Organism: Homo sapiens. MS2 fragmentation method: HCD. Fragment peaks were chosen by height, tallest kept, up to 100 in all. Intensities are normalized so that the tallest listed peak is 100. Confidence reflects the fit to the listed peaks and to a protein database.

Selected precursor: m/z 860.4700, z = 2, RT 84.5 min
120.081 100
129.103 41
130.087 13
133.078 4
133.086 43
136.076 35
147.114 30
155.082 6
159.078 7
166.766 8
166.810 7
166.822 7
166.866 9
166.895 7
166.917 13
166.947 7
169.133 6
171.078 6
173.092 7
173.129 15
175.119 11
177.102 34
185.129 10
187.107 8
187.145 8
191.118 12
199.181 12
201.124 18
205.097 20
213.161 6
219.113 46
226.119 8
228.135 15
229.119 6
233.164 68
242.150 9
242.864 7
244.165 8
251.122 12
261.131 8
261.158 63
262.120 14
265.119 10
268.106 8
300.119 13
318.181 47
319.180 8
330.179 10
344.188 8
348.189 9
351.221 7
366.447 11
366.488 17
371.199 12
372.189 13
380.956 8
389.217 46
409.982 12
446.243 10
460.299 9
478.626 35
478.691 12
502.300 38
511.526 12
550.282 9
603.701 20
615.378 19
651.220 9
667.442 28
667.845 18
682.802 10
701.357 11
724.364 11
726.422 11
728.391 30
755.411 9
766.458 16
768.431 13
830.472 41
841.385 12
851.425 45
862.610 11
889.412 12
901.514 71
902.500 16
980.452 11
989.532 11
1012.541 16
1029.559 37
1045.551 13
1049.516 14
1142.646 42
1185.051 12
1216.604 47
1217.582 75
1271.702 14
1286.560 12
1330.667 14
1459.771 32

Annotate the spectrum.
147.11 (y1 +K); 389.22 (y3 +QN); 502.30 (y4 +L); 615.38 (y5 +I); 830.47 (y7 +SQ); 901.51 (y8 +A); 1029.56 (y9 +Q); 1142.65 (y10 +L); 1271.70 (y11 +E); 261.16 (b2 +FL); 348.19 (b3 +S); 1459.77 (b13); 129.10 (y1-18); 130.09 (y1-17); 371.20 (y3-18); 372.19 (y3-17); 726.42 (y6-17); 1012.54 (y9-17); 330.18 (b3-18); 233.16 (a2); 120.08 (imm(F))

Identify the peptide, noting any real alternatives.
FLSTELQASQILQNK 99%

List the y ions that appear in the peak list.
y1, y3, y4, y5, y7, y8, y9, y10 and y11.

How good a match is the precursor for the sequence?
Compared with the calculated m/z (860.4674), the error amounts to +3.0 ppm.